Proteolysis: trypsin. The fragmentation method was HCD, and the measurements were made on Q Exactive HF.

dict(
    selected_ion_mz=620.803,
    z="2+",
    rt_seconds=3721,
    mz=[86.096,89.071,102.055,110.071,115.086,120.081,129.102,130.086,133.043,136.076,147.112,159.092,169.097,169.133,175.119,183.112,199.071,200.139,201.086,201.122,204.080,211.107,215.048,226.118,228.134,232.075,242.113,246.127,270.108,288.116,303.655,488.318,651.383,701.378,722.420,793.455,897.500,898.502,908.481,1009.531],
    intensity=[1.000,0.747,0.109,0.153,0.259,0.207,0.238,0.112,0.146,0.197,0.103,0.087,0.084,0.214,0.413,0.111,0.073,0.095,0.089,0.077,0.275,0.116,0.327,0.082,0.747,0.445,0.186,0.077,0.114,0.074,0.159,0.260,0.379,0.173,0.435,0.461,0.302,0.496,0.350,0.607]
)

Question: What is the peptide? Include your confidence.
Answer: AC[Carbamidomethyl]TDAAYSLLR
Reliability: 99%

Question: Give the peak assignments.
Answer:
| m/z | ion |
|---|---|
| 86.10 | imm L/I |
| 1009.53 | y9 |
| 793.46 | y7 |
| 232.08 | b2 |
| 722.42 | y6 |
| 175.12 | y1 |
| 651.38 | y5 |
| 908.48 | y8 |
| 204.08 | a2 |
| 488.32 | y4 |
| 136.08 | imm Y |
| 133.04 | imm C(cam) |
| 270.11 | internal TDA-H2O |
| 183.11 | internal SL-H2O |
| 201.12 | internal SL |
| 288.12 | internal TDA |

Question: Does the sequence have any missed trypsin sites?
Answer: No, none.

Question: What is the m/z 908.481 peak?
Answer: That's y8 at m/z 908.481, in other words the last 8 residues (DAAYSLLR), charge 1+.